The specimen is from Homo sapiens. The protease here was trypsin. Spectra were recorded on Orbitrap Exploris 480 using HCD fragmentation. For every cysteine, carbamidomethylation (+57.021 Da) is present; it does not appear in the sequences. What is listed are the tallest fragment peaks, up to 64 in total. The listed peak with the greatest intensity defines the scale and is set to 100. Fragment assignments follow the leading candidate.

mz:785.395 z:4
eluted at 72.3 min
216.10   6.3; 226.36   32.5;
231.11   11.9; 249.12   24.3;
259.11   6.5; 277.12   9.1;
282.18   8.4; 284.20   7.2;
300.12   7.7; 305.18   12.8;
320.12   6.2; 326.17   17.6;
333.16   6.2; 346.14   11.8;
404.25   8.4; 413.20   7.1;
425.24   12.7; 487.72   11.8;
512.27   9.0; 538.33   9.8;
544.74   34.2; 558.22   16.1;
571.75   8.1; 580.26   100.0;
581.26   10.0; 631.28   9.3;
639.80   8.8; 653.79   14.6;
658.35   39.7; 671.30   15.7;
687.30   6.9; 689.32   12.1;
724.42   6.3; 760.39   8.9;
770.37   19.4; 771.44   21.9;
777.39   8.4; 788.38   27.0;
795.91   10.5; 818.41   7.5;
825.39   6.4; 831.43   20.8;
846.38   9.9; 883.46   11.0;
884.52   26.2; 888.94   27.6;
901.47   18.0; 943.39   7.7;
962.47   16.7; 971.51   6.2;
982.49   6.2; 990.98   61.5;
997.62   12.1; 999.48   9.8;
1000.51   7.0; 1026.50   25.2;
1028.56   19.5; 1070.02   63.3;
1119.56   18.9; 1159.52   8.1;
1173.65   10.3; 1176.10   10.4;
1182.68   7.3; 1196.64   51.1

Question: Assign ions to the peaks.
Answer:
* 1070.02 = y22^2
* 990.98 = y20^2
* 1196.64 = y12
* 658.35 = y13-H2O^2
* 888.94 = y18^2
* 788.38 = b7
* 1026.50 = y21^2
* 249.12 = a2
* 831.43 = y17^2
* 1028.56 = y10
* 770.37 = b7-H2O
* 1119.56 = y23^2
* 901.47 = b8
* 326.17 = int. PDL
* 962.47 = y19^2
* 558.22 = b5-H2O
* 671.30 = b6-H2O
* 305.18 = y3
* 425.24 = int. PDLV
* 689.32 = b6
* 346.14 = b3-H2O
* 883.46 = b8-H2O
* 795.91 = y16^2
* 1176.10 = y24^2
* 538.33 = int. PDLVL
* 277.12 = b2
* 760.39 = y15^2
* 282.18 = int. APL
* 404.25 = y4
* 300.12 = int. SPD
* 818.41 = y8
* 413.20 = int. SPDL
* 259.11 = b2-H2O
* 216.10 = int. SAG
* 320.12 = int. GFD

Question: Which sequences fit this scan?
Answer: EFSPDLVLVSAGFDAAEGHPAPLGGYHVSAK
Match confidence: firm